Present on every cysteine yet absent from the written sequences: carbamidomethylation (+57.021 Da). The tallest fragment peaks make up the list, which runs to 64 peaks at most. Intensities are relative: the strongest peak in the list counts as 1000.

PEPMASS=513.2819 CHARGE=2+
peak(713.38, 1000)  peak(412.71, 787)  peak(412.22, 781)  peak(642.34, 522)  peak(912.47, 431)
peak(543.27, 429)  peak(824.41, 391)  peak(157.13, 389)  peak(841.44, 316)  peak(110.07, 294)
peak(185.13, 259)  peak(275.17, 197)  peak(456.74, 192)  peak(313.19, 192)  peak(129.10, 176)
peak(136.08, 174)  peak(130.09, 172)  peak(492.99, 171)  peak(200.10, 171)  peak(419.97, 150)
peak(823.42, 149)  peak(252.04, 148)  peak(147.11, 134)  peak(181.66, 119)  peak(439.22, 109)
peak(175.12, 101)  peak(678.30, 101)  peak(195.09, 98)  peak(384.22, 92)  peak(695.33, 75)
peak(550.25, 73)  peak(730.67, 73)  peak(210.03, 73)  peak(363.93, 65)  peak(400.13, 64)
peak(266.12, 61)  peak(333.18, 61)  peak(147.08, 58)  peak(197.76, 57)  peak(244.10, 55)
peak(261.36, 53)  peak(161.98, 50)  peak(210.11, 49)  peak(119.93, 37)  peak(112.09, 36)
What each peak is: y1 (147.11) | y3 (275.17) | y5 (543.27) | y6 (642.34) | y7 (713.38) | y8 (841.44) | y9 (912.47) | y9 2+ (456.74) | b2 (185.13) | b3 (313.19) | b4 (384.22) | y1-H2O (129.10) | y1-NH3 (130.09) | y8-NH3 (824.41) | y8-NH3 2+ (412.71) | a2 (157.13) | internal HG (195.09) | internal AQ (200.10) | internal HGA (266.12) | imm(H) (110.07)
Plausible peptides:
1) LAQAVMHGAK 99%
Formula: C44H76N14O12S | Monoisotopic mass: 1024.5488 Da | Mass error: +0.5 ppm | Matched intensity: 69% | Bond coverage: 7 of 9 | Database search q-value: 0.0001 | Protein: Threonine synthase (thrC, P9WG59) | Position in protein: 125-134

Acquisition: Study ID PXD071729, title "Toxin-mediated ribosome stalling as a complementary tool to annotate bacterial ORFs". Sample organism: Mycobacterium tuberculosis H37Rv. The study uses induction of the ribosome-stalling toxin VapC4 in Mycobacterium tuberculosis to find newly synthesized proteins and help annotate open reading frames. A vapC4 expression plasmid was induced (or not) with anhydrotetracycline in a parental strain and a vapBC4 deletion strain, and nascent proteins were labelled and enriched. Proteins were cut into peptides with trypsin. Acquired on Orbitrap Eclipse.